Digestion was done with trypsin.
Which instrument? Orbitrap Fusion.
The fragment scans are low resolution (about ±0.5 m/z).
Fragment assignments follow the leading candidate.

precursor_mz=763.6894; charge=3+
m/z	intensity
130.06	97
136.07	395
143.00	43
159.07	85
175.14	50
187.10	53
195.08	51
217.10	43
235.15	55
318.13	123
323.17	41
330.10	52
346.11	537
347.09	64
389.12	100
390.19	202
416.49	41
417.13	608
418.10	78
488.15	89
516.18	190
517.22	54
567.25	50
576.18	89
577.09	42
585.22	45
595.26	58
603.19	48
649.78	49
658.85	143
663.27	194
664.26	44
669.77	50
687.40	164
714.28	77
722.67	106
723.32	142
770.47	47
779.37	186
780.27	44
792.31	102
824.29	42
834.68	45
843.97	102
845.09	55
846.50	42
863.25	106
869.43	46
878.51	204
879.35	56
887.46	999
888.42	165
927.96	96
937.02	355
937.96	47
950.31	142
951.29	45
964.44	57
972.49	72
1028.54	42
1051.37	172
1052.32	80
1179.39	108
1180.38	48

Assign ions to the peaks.
y1+ = 175.14, y4+ = 390.19, y5+ = 576.18, y6+ = 663.27, y7+ = 792.31, y8+ = 863.25, y10+ = 1051.37, y11+ = 1179.39, y12++ = 658.85, y13++ = 687.40, y14++ = 723.32, y15++ = 779.37, y16++ = 843.97, y17++ = 887.46, y18++ = 937.02, y19++ = 972.49, b3+ = 346.11, b4+ = 417.13, b5+ = 516.18, b6+ = 603.19, y12-H2O++ = 649.78, y17-H2O++ = 878.51, y18-H2O++ = 927.96, b6-H2O+ = 585.22, a3+ = 318.13, a4+ = 389.12, a5+ = 488.15, y9+ or b18++ = 950.31, Y immonium = 136.07, W immonium = 159.07, b4+ isotope = 418.10, b5+ isotope = 517.22, y5+ isotope = 577.09, y6+ isotope = 664.26, y10+ isotope = 1052.32, y11+ isotope = 1180.38

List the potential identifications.
1. (pyro)-QAYAVSELAGHQTSAESWGTGR (99%)

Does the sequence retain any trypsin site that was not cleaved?
Missed cleavages: none.

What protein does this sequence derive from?
Large ribosomal subunit protein uL4 (RpL4, P09180, Drosophila melanogaster), residues 53 to 74; it is shared, with other genes numbering 1.

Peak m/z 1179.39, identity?
The peak at m/z 1179.39 is the ion y11+, which here means the last 11 residues (QTSAESWGTGR), charge 1+.

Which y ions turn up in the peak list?
y1, y4, y5, y6, y7, y8, y10, y11, y12, y13, y14, y15, y16, y17, y18 and y19.